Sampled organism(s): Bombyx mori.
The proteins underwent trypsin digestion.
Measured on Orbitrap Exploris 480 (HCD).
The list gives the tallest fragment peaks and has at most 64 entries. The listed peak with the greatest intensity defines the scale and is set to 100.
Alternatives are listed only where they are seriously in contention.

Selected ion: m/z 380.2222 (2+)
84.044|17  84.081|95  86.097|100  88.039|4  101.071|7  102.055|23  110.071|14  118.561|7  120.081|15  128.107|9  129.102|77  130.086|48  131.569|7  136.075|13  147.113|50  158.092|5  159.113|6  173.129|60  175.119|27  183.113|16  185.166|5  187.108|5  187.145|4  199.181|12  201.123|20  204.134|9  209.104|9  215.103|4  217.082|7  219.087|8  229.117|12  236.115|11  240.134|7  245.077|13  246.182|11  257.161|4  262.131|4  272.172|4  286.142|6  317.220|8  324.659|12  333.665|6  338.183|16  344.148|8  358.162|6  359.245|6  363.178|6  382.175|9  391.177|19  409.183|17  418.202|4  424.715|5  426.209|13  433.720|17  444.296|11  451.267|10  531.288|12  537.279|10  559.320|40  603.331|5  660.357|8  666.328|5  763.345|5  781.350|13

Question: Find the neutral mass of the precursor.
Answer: Multiplying (m/z − 1.00728) by 2 gives a neutral mass of 758.430 Da.

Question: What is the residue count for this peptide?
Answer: Residue count: 7.

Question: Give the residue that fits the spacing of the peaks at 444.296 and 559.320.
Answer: The two peaks differ by 115.024; this matches aspartate (D), residue mass 115.027.

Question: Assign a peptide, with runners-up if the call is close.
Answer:
1) TVDAVVR (high)

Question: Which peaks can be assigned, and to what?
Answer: imm D 88.039, y1-NH3 158.092, a2 173.129, y1 175.119, b2-H2O 183.113, b2 201.123, y2-NH3 257.161, y4 444.296, y5 559.320